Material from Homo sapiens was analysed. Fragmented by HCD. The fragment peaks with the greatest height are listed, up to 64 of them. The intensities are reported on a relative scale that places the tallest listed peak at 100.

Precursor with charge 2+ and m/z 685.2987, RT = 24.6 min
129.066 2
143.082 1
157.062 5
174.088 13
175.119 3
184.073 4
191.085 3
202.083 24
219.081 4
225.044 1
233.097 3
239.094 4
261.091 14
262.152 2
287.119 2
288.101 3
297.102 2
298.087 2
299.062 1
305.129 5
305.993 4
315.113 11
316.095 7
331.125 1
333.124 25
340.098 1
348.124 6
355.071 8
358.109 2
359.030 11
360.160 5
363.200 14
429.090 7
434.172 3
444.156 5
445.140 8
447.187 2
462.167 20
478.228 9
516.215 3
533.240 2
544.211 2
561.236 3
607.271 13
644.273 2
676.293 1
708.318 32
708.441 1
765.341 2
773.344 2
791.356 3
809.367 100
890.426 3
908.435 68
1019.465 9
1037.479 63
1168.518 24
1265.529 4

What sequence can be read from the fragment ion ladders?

The precursor at m/z 685.2987, charge 2+, has a neutral mass of 1368.583 Da.

Reading the y ions from the C-terminus, with water plus a proton (19.018) as the start:
y1 175.119: +156.101 = R
y2 262.152: +87.033 = S
y3 363.200: +101.048 = T
y4 478.228: +115.028 = D
y5 607.271: +129.043 = E
y6 708.318: +101.047 = T
y7 809.367: +101.049 = T
y8 908.435: +99.068 = V
y9 1037.479: +129.044 = E
y10 1168.518: +131.039 = M
MH+ exceeds the last y ion by 201.07, corresponding to perhaps N + S (order unknown)

b series (read from the N-terminus; start 1.007, a proton):
b2 202.083: +201.076 = perhaps N + S (order unknown)
b3 333.124: +131.041 = M
b4 462.167: +129.043 = E
b5 561.236: +99.069 = V

That gives <201.076>MEVTTEDTSR; these steps do not settle the rest.

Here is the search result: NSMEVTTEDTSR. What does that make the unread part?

NS weighs 201.075, for the gap of 201.076.
The peptide's calculated mass is 1368.583 Da.

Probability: 90%
Fragment assignments:
| m/z | ion |
|---|---|
| 809.367 | y7 |
| 908.435 | y8 |
| 1037.479 | y9 |
| 708.318 | y6 |
| 333.124 | b3 |
| 202.083 | b2 |
| 1168.518 | y10 |
| 462.167 | b4 |
| 261.091 | ME internal |
| 363.200 | y3 |
| 174.088 | a2 |
| 607.271 | y5 |
| 315.113 | b3-18 |
| 478.228 | y4 |
| 1019.465 | y9-18 |
| 445.140 | b4-17 |
| 316.095 | b3-17 |
| 348.124 | SME internal |
| 444.156 | b4-18 |
| 360.160 | MEV internal |
| 305.129 | a3 |
| 219.081 | SM internal |
| 184.073 | b2-18 |
| 191.085 | SM-28 internal |
| 233.097 | ME-28 internal |
| 890.426 | y8-18 |
| 791.356 | y7-18 |
| 175.119 | y1 |
| 434.172 | a4 |
| 561.236 | b5 |
| 544.211 | b5-17 |
| 262.152 | y2 |
| 533.240 | a5 |
| 644.273 | b6-18 |
| 676.293 | prec-18^2 |